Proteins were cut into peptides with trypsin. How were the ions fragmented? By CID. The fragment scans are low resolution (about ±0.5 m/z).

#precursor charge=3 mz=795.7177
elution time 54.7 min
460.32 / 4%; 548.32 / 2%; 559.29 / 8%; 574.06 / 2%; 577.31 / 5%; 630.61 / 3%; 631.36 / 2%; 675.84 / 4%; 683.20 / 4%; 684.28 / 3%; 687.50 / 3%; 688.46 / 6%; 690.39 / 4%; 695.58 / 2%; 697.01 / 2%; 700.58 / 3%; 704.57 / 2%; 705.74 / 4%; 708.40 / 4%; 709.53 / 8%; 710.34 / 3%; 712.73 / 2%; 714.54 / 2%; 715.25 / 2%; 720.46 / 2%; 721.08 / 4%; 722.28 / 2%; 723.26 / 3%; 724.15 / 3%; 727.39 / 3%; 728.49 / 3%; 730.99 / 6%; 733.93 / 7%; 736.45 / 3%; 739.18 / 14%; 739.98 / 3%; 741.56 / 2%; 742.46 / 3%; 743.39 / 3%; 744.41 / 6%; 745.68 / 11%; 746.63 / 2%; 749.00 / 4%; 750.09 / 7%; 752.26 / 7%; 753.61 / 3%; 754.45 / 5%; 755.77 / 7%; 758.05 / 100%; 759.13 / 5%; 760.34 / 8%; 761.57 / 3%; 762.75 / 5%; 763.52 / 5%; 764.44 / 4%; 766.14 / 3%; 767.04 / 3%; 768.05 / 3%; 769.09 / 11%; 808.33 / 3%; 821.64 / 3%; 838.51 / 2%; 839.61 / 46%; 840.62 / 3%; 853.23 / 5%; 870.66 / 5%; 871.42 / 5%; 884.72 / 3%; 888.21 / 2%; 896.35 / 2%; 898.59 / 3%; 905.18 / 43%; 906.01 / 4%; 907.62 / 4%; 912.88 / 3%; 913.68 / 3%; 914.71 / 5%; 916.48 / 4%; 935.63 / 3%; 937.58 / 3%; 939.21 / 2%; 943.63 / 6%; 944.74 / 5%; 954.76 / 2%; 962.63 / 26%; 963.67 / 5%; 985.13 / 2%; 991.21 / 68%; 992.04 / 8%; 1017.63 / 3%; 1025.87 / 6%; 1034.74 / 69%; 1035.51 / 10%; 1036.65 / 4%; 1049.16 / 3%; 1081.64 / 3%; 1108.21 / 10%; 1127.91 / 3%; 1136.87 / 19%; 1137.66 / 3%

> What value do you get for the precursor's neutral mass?
It comes to 2384.131 Da, via (m/z − 1.00728) × 3.

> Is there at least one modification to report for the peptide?
No, none.

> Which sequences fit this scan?
1. LGFSGDMYPRPEQYGQVTSPR 99%

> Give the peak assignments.
- 460.32: y4+
- 577.31: b6+
- 739.18: y19+++
- 744.41: y7+
- 758.05: y13++
- 839.61: y14++
- 905.18: y15++
- 962.63: y16++
- 991.21: y17++
- 1034.74: y18++
- 1108.21: y19++
- 1136.87: y20++

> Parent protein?
Zinc finger protein ZIC 1 (Zic1, P46684, Mus musculus), residues 165 to 185.

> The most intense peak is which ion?
m/z 758.05 is assigned as y13++, that is, the last 13 residues (PRPEQYGQVTSPR), charge 2+.